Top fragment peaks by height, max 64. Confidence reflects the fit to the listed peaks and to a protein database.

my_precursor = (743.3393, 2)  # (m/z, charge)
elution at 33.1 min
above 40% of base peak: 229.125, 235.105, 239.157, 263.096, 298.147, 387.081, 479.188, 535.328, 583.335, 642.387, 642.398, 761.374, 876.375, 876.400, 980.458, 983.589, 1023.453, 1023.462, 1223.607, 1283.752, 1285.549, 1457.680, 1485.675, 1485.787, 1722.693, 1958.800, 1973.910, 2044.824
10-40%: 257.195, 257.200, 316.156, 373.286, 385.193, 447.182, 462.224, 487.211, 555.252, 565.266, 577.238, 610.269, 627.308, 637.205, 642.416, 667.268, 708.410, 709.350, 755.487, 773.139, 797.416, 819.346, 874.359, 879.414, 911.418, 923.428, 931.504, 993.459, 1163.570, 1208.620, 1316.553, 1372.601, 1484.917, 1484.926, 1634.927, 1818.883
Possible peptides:
1. LSDFFDALDKADE, probability 0.99
Formula: C66H96N14O25; Error: -2.1 ppm; Intensity explained: 16%; Backbone bonds with an ion: 8 of 12; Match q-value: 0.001; Source protein: Alpha-mannosidase 2 (MAN2A1, Q16706); Residues whose order the peaks leave open: A7-D9, K10-A11, D12-E13
Peak annotations: y4 (462.224) | y7 +ALD (761.374) | y8 +D (876.400) | y9 +F (1023.462) | y11 +DF (1285.549) | y12 +S (1372.601) | b3 +LSD (316.156) | b11 (1223.607) | b3-H2O (298.147)

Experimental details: The biological material was derived from Homo sapiens. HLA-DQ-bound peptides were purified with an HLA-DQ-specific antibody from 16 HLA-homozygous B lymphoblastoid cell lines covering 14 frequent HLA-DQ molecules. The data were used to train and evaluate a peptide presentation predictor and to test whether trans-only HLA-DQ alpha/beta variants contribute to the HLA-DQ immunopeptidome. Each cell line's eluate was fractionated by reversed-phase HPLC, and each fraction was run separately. The sample: run type: fraction series; strain: IHW09084; material: HLA-homozygous B lymphoblastoid cells; medium: RPMI with 15% fetal bovine serum and sodium pyruvate; extract: HLA-DQ-bound peptides (SPVL3 antibody affinity eluate); fraction: RP-HPLC fraction 24. Keep in mind that nobody digested this sample with a protease before measuring it. The mass spectrometer was TripleTOF 5600.